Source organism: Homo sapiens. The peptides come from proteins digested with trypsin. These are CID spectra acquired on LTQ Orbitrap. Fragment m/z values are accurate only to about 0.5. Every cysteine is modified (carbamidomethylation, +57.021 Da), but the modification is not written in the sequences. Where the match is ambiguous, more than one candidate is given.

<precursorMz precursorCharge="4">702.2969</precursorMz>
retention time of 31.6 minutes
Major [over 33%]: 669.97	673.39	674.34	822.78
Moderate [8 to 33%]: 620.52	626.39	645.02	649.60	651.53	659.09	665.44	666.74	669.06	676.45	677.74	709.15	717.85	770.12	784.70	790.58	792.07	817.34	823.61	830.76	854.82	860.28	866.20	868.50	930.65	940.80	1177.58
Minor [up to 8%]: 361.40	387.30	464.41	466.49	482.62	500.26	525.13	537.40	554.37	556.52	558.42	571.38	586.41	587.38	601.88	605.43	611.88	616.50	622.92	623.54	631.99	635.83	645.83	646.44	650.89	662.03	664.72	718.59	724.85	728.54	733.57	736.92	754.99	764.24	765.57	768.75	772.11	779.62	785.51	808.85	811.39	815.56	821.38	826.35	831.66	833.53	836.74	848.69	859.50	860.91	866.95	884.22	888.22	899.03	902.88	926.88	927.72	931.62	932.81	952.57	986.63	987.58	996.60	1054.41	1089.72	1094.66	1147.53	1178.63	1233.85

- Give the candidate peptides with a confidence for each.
  LPECEADDGCPKPPEIAHGYVEHSV (confidence 99%)

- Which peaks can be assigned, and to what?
  b4 at 500.26, y17+++ at 626.39, b18+++ at 673.39, b12-H2O++ at 677.74, y13++ at 717.85, y7 at 790.58, b22+++ at 822.78, y15++ at 830.76, y23+++ at 866.20, b17++ at 940.80, b10 at 1147.53

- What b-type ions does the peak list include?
  b4, b10, b17, b18 and b22.

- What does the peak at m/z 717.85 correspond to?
  m/z 717.85 is assigned as y13++, that is, the last 13 residues (PPEIAHGYVEHSV), charge 2+.

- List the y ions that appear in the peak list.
  y7, y13, y15, y17 and y23.